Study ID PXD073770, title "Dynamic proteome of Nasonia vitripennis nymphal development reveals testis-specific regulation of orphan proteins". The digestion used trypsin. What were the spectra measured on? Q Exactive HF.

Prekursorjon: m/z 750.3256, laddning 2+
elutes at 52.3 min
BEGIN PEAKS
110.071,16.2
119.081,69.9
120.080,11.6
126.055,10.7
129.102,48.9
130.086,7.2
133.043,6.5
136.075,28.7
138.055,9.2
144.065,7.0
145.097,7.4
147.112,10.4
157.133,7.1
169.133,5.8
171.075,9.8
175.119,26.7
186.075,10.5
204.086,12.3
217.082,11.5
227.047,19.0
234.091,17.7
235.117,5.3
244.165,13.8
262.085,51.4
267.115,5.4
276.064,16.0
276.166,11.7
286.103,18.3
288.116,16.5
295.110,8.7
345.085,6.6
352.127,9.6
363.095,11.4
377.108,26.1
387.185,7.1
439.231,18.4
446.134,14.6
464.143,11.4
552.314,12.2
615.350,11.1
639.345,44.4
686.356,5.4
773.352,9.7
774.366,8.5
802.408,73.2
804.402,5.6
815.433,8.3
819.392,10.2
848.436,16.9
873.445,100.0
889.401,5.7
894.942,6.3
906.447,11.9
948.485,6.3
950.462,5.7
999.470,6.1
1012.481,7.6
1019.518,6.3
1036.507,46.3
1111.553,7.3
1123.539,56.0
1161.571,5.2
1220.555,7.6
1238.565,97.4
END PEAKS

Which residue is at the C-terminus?
Arginine, i.e. R.

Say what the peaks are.
y1 +R 175.119
y2 +T 276.166
y3 +Y 439.231
y4 +L 552.314
y5 +S 639.345
y6 +Y 802.408
y7 +A 873.445
y8 +Y 1036.507
y9 +S 1123.539
y10 +D 1238.565
b2 +TC[Carbamidomethyl] 262.085
b3 +D 377.108
b4 +S 464.143
y10-H2O 1220.555
b4-H2O 446.134
a2 234.091
internal-C[Carbamidomethyl]D 276.064
internal-C[Carbamidomethyl]DS-H2O 345.085
internal-C[Carbamidomethyl]DS 363.095
C(cam) immonium 133.043
Y immonium 136.075

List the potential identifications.
1. TC[Carbamidomethyl]DSYAYSLYTR, 99%

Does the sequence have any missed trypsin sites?
No missed sites.

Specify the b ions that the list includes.
b2, b3 and b4.